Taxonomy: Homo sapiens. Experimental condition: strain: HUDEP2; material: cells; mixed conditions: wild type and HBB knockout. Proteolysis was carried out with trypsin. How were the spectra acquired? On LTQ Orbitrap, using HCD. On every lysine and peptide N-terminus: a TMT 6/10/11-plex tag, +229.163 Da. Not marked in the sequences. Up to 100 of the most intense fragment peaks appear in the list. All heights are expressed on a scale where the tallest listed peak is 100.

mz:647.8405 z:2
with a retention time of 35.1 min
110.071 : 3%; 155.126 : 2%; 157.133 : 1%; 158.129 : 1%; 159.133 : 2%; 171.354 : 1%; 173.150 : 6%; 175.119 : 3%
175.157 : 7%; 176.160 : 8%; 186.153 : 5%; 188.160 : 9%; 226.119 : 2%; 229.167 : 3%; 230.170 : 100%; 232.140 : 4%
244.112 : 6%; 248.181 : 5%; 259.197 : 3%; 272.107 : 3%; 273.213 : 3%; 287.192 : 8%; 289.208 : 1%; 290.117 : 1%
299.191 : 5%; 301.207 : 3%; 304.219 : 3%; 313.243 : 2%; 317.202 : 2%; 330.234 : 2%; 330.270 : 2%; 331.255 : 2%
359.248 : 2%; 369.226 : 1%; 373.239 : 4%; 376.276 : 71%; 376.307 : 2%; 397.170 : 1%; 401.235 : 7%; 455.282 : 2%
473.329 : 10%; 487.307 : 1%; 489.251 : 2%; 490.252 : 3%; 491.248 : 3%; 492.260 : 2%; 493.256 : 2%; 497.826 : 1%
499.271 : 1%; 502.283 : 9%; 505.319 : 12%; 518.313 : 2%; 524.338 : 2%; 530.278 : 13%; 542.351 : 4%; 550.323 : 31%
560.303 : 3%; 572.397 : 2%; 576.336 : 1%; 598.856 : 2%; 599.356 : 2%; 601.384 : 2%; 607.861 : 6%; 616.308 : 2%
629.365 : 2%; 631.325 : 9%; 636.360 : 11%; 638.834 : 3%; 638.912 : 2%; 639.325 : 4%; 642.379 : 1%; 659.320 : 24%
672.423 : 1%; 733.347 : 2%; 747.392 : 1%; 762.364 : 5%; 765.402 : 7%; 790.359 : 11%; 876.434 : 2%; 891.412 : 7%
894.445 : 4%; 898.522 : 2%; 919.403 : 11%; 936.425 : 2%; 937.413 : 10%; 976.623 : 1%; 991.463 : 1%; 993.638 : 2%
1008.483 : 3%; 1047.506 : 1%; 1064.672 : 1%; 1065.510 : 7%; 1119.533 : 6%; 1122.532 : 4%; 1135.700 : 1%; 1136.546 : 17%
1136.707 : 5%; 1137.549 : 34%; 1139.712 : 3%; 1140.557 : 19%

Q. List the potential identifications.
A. GNEEMEK
How sure: confident
Close rivals: none

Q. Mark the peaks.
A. 230.170 [whole tag] | 259.197 [a1] | 287.192 [b1] | 359.248 [y1-NH3] | 373.239 [a2] | 376.276 [y1] | 401.235 [b2] | 487.307 [y2-H2O] | 502.283 [a3] | 505.319 [y2] | 530.278 [b3] | 631.325 [a4] | 636.360 [y3] | 638.834 [prec-H2O++] | 639.325 [prec-NH3++] | 659.320 [b4] | 747.392 [y4-H2O] | 762.364 [a5] | 765.402 [y4] | 790.359 [b5] | 876.434 [y5-H2O] | 891.412 [a6] | 894.445 [y5] | 919.403 [b6] | 991.463 [y6-NH3] | 1008.483 [y6]

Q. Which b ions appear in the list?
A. b1, b2, b3, b4, b5 and b6.

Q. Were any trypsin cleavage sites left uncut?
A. It has none.